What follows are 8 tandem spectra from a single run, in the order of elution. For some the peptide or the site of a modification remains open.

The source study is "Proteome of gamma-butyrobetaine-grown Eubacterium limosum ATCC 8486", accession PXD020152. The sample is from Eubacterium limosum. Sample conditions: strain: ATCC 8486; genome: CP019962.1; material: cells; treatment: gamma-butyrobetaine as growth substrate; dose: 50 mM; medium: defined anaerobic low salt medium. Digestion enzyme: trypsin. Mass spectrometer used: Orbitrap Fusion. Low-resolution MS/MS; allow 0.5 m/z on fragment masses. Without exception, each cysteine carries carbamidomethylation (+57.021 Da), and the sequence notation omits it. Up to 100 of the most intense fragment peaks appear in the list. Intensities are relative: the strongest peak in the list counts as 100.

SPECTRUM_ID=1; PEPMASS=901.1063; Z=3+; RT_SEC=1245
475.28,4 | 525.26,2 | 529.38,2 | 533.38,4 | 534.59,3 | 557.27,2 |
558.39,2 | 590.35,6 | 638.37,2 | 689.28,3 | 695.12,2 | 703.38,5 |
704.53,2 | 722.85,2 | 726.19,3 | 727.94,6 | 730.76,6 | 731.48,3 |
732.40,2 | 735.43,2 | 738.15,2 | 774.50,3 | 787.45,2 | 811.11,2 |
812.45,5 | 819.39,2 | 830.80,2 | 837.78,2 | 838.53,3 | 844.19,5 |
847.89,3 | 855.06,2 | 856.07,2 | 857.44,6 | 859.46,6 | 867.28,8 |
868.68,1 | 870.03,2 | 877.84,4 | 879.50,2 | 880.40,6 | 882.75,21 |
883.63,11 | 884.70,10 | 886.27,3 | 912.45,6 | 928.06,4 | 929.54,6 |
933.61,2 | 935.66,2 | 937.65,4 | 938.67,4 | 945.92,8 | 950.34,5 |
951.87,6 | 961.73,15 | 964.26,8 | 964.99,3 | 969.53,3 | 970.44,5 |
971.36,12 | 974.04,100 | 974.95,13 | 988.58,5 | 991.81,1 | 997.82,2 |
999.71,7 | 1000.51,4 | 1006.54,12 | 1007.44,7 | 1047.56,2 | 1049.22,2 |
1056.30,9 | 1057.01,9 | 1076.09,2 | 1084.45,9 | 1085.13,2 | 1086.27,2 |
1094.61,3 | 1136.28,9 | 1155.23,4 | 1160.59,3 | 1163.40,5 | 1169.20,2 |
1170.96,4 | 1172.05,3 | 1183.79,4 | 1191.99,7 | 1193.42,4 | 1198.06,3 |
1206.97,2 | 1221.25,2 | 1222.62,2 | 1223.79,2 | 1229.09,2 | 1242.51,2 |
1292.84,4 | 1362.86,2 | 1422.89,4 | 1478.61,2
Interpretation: GWVDVNDYLETSVADVYAIGDVTAK at M+1 0.80 / GWVDVN(+0.98)DYLETSVADVYAIGDVTAK 0.10
A deamidated peptide is hard to tell from a heavier isotope of the unmodified one.
Peak labels for the leading candidate: {"y5": 533.38, "b5": 557.27, "y6": 590.35, "y7": 703.38, "y7 isotope": 704.53, "y8": 774.50, "b16²⁺": 882.75, "y19-H2O²⁺": 1006.54, "b19²⁺": 1056.30, "b20²⁺": 1084.45, "y12": 1222.62, "y12 isotope": 1223.79, "b13": 1478.61}

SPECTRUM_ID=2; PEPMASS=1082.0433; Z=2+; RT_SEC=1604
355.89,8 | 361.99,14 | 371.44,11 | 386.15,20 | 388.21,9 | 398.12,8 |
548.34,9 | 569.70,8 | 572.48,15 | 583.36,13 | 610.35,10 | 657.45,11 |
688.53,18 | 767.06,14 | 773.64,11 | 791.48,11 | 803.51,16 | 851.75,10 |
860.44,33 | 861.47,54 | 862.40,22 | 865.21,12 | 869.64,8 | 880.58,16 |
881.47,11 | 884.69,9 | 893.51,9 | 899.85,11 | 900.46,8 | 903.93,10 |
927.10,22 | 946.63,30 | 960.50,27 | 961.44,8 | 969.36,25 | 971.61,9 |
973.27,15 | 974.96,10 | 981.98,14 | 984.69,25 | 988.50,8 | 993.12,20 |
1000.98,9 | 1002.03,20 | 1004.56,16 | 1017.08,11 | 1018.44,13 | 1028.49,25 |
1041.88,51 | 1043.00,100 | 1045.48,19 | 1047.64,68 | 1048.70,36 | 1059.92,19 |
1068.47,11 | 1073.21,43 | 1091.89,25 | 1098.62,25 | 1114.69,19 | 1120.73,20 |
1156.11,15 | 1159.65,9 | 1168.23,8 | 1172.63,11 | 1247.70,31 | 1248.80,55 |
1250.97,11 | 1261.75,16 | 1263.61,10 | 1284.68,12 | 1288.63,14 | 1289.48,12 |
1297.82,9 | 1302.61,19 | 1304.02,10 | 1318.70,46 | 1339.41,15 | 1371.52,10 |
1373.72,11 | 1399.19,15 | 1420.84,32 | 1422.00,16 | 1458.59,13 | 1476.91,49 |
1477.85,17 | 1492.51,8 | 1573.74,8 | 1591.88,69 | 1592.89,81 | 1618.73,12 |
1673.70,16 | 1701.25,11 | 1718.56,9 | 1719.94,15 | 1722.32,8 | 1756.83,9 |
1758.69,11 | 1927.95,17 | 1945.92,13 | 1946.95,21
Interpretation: LSATAQN(+0.98)GTASLSVAENTEVAK 0.90
Peak labels: {"y17²⁺": 860.44, "y8": 861.47, "y8 isotope": 862.40, "y19²⁺": 946.63, "y9": 960.50, "y9 isotope": 961.44, "y10": 1047.64, "y10 isotope": 1048.70, "precursor-H2O²⁺": 1073.21, "b12-H2O": 1098.62, "y12": 1247.70, "b14-H2O": 1284.68, "b14": 1302.61, "y13": 1318.70, "b15": 1373.72, "y15": 1476.91, "y15 isotope": 1477.85, "y16": 1591.88, "y16 isotope": 1592.89, "y17": 1719.94, "b20-H2O": 1927.95, "b20": 1945.92}

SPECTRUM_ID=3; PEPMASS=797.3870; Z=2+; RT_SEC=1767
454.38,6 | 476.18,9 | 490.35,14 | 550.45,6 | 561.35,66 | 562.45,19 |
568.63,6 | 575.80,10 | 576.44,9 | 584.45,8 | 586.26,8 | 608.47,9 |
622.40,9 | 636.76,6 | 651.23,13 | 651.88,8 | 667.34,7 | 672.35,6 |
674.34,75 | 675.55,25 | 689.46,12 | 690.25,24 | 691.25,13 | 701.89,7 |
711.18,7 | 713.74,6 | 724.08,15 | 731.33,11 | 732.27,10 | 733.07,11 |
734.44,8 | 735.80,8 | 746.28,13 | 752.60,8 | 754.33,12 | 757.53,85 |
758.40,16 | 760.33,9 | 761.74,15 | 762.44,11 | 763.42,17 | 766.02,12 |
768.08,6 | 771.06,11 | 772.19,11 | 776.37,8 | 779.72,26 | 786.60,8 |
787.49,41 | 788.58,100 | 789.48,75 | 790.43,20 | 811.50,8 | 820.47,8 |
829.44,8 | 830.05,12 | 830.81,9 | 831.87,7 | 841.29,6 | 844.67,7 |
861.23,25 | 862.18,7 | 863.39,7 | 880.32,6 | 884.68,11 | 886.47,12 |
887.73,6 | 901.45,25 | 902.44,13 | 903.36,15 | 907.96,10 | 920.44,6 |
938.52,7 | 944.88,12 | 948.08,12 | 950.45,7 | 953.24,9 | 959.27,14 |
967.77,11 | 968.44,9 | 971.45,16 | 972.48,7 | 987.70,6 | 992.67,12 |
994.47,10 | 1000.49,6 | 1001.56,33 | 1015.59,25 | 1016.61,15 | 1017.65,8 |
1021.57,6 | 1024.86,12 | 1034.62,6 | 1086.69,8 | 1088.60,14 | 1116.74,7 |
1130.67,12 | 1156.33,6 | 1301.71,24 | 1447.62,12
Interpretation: EYGNEN(+0.98)VIIADDIK 0.75 / EYGN(+0.98)ENVIIADDIK 0.20
These differ only in where the modification sits.
Peak labels for the leading candidate: {"y4": 490.35, "y5": 561.35, "y5 isotope": 562.45, "y6": 674.34, "b6-H2O": 690.25, "y13²⁺": 733.07, "y7": 787.49, "precursor-H2O²⁺": 788.58, "y8": 886.47, "b8": 920.44, "y9": 1001.56, "b9-H2O": 1015.59, "b9-H2O isotope": 1016.61, "b10-H2O": 1086.69, "y10": 1130.67, "y12": 1301.71, "b13": 1447.62}

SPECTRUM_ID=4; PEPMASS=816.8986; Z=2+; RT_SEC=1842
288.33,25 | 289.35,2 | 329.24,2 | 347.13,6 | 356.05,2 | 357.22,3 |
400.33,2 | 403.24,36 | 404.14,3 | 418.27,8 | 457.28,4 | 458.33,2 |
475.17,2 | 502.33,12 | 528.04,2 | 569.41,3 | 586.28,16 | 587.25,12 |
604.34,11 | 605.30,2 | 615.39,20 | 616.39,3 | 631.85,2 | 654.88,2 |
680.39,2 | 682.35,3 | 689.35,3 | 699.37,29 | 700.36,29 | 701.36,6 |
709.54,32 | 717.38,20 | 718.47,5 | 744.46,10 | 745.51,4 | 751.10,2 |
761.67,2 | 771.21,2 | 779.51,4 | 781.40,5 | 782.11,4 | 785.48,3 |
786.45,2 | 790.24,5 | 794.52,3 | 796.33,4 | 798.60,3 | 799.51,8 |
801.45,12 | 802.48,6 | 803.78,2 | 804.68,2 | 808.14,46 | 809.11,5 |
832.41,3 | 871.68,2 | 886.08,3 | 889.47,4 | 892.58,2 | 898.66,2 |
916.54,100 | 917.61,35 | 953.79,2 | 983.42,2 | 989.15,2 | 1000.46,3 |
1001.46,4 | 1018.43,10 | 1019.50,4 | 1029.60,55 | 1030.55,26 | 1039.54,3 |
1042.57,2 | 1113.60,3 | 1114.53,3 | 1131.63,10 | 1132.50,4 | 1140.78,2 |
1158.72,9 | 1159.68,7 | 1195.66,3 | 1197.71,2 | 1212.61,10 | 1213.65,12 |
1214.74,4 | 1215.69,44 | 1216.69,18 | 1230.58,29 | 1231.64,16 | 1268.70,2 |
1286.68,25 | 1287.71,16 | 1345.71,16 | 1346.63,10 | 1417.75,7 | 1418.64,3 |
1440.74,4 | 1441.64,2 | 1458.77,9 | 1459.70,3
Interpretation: NTMAGELN(+0.98)GELVDIR 0.98
Peak labels: {"y2": 288.33, "b3-H2O": 329.24, "b3": 347.13, "b4-H2O": 400.33, "y3": 403.24, "y3 isotope": 404.14, "b4": 418.27, "b5-H2O": 457.28, "b5": 475.17, "y4": 502.33, "b6-H2O": 586.28, "b6": 604.34, "b6 isotope": 605.30, "y5": 615.39, "y5 isotope": 616.39, "a7": 689.35, "b7-H2O": 699.37, "y13²⁺": 709.54, "b7": 717.38, "b7 isotope": 718.47, "y6": 744.46, "y6 isotope": 745.51, "y7": 801.45, "y7 isotope": 802.48, "precursor-H2O²⁺": 808.14, "b8": 832.41, "b9": 889.47, "y8": 916.54, "y8 isotope": 917.61, "b10-H2O": 1000.46, "b10-NH3": 1001.46, "b10": 1018.43, "b10 isotope": 1019.50, "y9": 1029.60, "y9 isotope": 1030.55, "b11-H2O": 1113.60, "b11-NH3": 1114.53, "b11": 1131.63, "b11 isotope": 1132.50, "y10": 1158.72, "y10 isotope": 1159.68, "b12-H2O": 1212.61, "b12-NH3": 1213.65, "b12-NH3 isotope": 1214.74, "y11": 1215.69, "y11 isotope": 1216.69, "b12": 1230.58, "b12 isotope": 1231.64, "y12-H2O": 1268.70, "y12": 1286.68, "y12 isotope": 1287.71, "b13": 1345.71, "b13 isotope": 1346.63, "y13": 1417.75, "y13 isotope": 1418.64, "b14-H2O": 1440.74, "b14": 1458.77, "b14 isotope": 1459.70}

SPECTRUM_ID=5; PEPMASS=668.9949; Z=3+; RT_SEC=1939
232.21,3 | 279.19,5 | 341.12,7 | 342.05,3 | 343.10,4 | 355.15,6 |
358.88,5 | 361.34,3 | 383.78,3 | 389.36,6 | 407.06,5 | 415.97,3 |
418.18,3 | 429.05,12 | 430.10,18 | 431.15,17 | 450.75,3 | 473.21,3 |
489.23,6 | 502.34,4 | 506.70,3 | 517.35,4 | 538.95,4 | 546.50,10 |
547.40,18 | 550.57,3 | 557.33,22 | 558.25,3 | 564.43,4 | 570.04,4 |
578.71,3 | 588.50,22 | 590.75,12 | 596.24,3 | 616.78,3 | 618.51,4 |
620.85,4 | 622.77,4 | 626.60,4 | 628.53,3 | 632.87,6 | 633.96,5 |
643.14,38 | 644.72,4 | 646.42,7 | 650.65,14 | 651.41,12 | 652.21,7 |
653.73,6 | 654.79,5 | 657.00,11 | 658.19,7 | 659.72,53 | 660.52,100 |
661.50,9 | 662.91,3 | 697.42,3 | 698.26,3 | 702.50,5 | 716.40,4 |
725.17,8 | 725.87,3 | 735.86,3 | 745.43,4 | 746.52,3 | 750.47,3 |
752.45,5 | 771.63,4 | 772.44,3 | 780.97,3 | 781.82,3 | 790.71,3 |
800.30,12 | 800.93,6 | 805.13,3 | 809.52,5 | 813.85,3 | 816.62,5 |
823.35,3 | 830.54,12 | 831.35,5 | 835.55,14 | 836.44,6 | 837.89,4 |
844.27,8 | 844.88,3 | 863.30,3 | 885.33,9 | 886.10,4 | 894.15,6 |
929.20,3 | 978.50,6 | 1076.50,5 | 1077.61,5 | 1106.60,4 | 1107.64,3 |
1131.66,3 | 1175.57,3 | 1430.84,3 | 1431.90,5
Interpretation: AFVAGADIAEMVN(+0.98)GTPVEGR 0.80 / other 0.20
Peak labels: {"y2": 232.21, "b4": 389.36, "b6": 517.35, "y5": 557.33, "y5 isotope": 558.25, "b12²⁺": 588.50, "y7-H2O": 697.42, "b15²⁺": 725.17, "b8": 745.43, "y16-H2O²⁺ or y16-NH3²⁺": 800.30, "y8": 830.54, "y8 isotope": 831.35, "y17-H2O²⁺": 835.55, "y18-H2O²⁺ or y18-NH3²⁺": 885.33, "y18²⁺": 894.15, "b11": 1076.50, "b12": 1175.57}

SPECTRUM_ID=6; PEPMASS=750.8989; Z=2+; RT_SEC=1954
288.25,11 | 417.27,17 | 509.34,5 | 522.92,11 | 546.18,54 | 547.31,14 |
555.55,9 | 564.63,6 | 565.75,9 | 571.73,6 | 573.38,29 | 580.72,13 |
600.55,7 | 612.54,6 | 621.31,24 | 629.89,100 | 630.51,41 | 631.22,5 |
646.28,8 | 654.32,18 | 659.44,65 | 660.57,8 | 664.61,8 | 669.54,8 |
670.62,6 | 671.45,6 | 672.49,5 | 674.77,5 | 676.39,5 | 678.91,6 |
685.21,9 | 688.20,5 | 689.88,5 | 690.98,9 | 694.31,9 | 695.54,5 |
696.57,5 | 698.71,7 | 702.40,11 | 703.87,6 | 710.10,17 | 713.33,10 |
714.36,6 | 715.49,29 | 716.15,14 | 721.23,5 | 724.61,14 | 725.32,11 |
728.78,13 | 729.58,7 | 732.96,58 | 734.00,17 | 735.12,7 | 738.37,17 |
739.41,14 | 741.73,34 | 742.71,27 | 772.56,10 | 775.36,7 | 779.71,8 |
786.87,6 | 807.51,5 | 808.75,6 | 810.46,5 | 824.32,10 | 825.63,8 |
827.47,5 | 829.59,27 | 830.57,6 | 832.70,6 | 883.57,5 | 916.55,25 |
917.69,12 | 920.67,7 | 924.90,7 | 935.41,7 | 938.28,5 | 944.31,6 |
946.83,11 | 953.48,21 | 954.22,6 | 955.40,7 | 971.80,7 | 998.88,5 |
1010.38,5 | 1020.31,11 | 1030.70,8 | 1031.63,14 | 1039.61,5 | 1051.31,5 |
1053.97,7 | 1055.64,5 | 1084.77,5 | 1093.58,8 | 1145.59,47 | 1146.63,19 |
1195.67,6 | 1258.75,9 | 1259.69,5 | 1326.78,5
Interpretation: EILNN(+0.98)SGLIEELR 0.75 / EILN(+0.98)NSGLIEELR 0.25
These differ only in where the modification sits.
Peak labels for the leading candidate: {"y2": 288.25, "y3": 417.27, "y4": 546.18, "y4 isotope": 547.31, "y10²⁺": 573.38, "y11²⁺": 629.89, "b6-H2O": 654.32, "y5": 659.44, "y5 isotope": 660.57, "precursor-H2O²⁺": 741.73, "y6": 772.56, "y7": 829.59, "y7 isotope": 830.57, "y8": 916.55, "y8 isotope": 917.69, "y9": 1031.63, "y10": 1145.59, "y10 isotope": 1146.63, "b11-H2O": 1195.67, "y11": 1258.75, "y11 isotope": 1259.69, "b12": 1326.78}

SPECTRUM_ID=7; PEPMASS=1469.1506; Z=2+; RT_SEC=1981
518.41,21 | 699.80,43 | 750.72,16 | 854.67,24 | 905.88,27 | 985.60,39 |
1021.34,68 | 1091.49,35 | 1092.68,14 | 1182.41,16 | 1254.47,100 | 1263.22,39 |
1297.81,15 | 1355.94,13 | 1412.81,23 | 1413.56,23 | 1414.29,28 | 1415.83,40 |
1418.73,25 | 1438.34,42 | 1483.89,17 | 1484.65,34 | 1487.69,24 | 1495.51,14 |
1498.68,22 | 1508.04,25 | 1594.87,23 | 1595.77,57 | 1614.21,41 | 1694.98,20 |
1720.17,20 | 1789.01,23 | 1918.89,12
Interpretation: ELGLPEITDEEVEAGTYAN(+0.98)GSQDMPDR 0.75 / ELGLPEITDEEVEAGTYANGSQ(+0.98)DMPDR 0.10 / other 0.15
These differ only in where the modification sits.
Peak labels for the leading candidate: {"y4": 518.41, "y18²⁺": 985.60, "y10": 1091.49, "y10 isotope": 1092.68, "y11": 1254.47, "y23²⁺": 1263.22, "a12": 1297.81, "y13": 1412.81, "y14": 1483.89, "y15-H2O": 1594.87, "y15-NH3": 1595.77}

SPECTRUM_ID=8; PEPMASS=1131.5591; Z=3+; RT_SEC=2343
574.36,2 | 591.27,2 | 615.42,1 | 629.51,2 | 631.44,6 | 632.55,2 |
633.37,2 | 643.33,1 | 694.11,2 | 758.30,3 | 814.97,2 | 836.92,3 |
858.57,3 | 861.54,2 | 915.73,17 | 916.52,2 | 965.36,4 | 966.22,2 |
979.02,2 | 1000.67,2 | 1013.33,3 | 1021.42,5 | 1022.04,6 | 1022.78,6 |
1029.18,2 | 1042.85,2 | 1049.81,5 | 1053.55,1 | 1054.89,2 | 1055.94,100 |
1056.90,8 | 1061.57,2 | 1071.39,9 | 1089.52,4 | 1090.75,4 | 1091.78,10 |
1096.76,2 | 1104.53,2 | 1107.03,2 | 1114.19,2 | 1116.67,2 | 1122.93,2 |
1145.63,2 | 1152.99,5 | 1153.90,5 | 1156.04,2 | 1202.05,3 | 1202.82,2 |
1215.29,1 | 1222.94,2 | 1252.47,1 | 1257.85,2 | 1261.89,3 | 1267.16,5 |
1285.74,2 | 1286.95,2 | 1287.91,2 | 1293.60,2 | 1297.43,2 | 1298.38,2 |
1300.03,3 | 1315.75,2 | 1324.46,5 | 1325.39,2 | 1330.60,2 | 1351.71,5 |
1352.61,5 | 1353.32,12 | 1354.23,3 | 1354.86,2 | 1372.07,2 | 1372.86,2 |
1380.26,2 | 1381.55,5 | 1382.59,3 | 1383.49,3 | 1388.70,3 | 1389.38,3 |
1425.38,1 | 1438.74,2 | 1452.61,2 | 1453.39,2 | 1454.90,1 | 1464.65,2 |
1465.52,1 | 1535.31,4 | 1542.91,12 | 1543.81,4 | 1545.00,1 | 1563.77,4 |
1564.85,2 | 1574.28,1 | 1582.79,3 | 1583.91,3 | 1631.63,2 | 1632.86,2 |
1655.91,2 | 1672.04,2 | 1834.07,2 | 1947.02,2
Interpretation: not identified